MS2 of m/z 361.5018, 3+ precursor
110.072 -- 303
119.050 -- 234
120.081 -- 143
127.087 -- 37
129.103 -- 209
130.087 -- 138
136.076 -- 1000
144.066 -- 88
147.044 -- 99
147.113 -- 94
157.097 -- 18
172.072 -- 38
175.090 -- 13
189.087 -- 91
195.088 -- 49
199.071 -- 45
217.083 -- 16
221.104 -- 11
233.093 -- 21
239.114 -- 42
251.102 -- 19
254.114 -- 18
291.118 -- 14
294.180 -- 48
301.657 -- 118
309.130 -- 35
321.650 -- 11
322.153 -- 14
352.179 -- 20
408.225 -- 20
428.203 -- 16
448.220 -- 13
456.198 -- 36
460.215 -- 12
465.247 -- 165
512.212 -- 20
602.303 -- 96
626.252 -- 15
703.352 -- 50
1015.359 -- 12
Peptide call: YDTTHGNFK, very strong, 99%
Mods: none
Elemental formula: C48H67N13O16
Calculated mass: 1081.4829 Da
Protein's organism: Neurospora crassa
Labelled peaks:
110.072 -- 303 "imm(H)"
119.050 -- 234 "none"
120.081 -- 143 "imm(F)"
127.087 -- 37 "none"
129.103 -- 209 "y1-H2O"
130.087 -- 138 "y1-NH3"
136.076 -- 1000 "imm(Y)"
144.066 -- 88 "none"
147.044 -- 99 "none"
147.113 -- 94 "y1"
157.097 -- 18 "none"
172.072 -- 38 "int(GN)"
175.090 -- 13 "none"
189.087 -- 91 "int(DT-CO)"
195.088 -- 49 "int(HG)"
199.071 -- 45 "int(DT-H2O)"
217.083 -- 16 "int(DT)"
221.104 -- 11 "int(TH-H2O)"
233.093 -- 21 "none"
239.114 -- 42 "int(TH)"
251.102 -- 19 "a2"
254.114 -- 18 "none"
291.118 -- 14 "none"
294.180 -- 48 "y2"
301.657 -- 118 "y5 2+"
309.130 -- 35 "int(HGN)"
321.650 -- 11 "none"
322.153 -- 14 "none"
352.179 -- 20 "y6 2+"
408.225 -- 20 "y3"
428.203 -- 16 "none"
448.220 -- 13 "y4-NH3"
456.198 -- 36 "int(HGNF)"
460.215 -- 12 "y8 2+"
465.247 -- 165 "y4"
512.212 -- 20 "none"
602.303 -- 96 "y5"
626.252 -- 15 "none"
703.352 -- 50 "y6"
1015.359 -- 12 "none"

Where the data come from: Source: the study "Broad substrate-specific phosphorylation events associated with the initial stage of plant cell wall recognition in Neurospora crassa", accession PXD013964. The sample material stems from Neurospora crassa. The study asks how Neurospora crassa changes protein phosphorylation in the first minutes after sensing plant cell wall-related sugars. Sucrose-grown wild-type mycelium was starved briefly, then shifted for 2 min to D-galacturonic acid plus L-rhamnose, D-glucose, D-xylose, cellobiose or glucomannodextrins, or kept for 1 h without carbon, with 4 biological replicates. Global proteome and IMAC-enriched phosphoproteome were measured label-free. Experimental condition: strain: FGSC 2489; genotype: wild type; medium: Vogel's salts, pre-grown on 2% sucrose; treatment: D-galacturonic acid + L-rhamnose; dose: 1 mM each; time: 2 minute. Proteolysis was carried out with trypsin. The mass spectrometer was Q Exactive.